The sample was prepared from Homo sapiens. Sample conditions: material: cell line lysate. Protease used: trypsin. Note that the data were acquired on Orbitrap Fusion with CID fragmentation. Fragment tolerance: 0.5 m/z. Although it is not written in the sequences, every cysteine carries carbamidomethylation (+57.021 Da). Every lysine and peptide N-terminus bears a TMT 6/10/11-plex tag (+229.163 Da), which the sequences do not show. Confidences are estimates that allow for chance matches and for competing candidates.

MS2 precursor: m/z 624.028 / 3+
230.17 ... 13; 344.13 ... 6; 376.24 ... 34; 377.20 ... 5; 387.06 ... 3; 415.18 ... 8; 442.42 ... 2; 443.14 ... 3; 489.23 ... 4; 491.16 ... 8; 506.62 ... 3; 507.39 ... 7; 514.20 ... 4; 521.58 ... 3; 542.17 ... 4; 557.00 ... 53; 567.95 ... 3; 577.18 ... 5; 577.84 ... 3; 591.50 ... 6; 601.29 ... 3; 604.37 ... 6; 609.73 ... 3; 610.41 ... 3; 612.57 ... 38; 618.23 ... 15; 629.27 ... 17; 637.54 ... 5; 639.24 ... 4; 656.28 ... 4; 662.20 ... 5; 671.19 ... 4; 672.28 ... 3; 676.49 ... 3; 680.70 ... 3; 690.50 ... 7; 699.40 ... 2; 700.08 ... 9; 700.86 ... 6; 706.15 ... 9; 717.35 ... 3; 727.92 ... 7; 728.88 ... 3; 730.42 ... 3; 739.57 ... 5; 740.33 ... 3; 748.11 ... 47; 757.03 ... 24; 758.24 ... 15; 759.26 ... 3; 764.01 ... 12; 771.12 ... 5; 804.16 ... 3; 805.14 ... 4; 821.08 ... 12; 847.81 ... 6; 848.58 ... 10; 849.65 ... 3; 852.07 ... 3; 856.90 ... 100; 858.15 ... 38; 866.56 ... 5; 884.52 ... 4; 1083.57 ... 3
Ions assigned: none
Candidate: unknown